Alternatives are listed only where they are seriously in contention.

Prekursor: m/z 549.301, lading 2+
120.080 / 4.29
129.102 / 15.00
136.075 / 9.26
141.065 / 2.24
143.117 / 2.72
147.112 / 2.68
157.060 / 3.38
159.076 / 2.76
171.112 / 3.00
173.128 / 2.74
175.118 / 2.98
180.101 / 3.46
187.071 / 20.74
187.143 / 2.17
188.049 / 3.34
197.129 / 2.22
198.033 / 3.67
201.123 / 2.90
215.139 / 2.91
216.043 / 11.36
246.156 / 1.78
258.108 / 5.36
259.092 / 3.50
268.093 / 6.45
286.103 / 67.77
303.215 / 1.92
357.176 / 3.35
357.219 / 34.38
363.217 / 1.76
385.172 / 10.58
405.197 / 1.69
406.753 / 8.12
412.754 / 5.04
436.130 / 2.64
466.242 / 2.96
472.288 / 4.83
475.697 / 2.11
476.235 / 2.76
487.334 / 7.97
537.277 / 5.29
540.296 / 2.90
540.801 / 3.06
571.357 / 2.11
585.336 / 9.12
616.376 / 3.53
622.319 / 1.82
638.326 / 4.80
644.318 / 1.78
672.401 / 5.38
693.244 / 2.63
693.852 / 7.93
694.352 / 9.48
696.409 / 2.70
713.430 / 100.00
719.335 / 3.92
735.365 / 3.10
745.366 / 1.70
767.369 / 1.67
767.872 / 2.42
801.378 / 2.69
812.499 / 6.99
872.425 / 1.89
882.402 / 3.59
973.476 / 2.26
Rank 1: [Formyl]-AGEVPEAIRK
Match confidence: 0.85
Also possible: nothing close
Formula: C47H80N14O16 | Theoretical neutral mass: 1096.5877 Da | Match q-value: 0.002 | Measured neutral mass: 1096.587 Da | Residues whose order the peaks leave open: A1-G2, A7-I8
Annotation:
120.080 / 4.29 [n/a]
129.102 / 15.00 [y1-H2O]
136.075 / 9.26 [n/a]
141.065 / 2.24 [n/a]
143.117 / 2.72 [n/a]
147.112 / 2.68 [y1]
157.060 / 3.38 [b2]
159.076 / 2.76 [int. GE-CO]
171.112 / 3.00 [n/a]
173.128 / 2.74 [n/a]
175.118 / 2.98 [n/a]
180.101 / 3.46 [n/a]
187.071 / 20.74 [int. GE]
187.143 / 2.17 [n/a]
188.049 / 3.34 [n/a]
197.129 / 2.22 [int. VP]
198.033 / 3.67 [n/a]
201.123 / 2.90 [n/a]
215.139 / 2.91 [n/a]
216.043 / 11.36 [n/a]
246.156 / 1.78 [n/a]
258.108 / 5.36 [a3]
259.092 / 3.50 [n/a]
268.093 / 6.45 [b3-H2O]
286.103 / 67.77 [b3]
303.215 / 1.92 [y2]
357.176 / 3.35 [a4]
357.219 / 34.38 [y6^2]
363.217 / 1.76 [n/a]
385.172 / 10.58 [b4]
405.197 / 1.69 [n/a]
406.753 / 8.12 [y7^2]
412.754 / 5.04 [n/a]
436.130 / 2.64 [n/a]
466.242 / 2.96 [n/a]
472.288 / 4.83 [n/a]
475.697 / 2.11 [n/a]
476.235 / 2.76 [n/a]
487.334 / 7.97 [y4]
537.277 / 5.29 [n/a]
540.296 / 2.90 [p-H2O^2]
540.801 / 3.06 [p-H2O^2 iso1]
571.357 / 2.11 [n/a]
585.336 / 9.12 [n/a]
616.376 / 3.53 [y5]
622.319 / 1.82 [n/a]
638.326 / 4.80 [n/a]
644.318 / 1.78 [n/a]
672.401 / 5.38 [n/a]
693.244 / 2.63 [n/a]
693.852 / 7.93 [n/a]
694.352 / 9.48 [n/a]
696.409 / 2.70 [y6-NH3]
713.430 / 100.00 [y6]
719.335 / 3.92 [n/a]
735.365 / 3.10 [n/a]
745.366 / 1.70 [n/a]
767.369 / 1.67 [n/a]
767.872 / 2.42 [n/a]
801.378 / 2.69 [n/a]
812.499 / 6.99 [y7]
872.425 / 1.89 [n/a]
882.402 / 3.59 [n/a]
973.476 / 2.26 [n/a]

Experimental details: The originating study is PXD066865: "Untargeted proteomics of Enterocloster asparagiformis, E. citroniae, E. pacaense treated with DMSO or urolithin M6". The digesting enzyme was trypsin. The instrument was Orbitrap Fusion.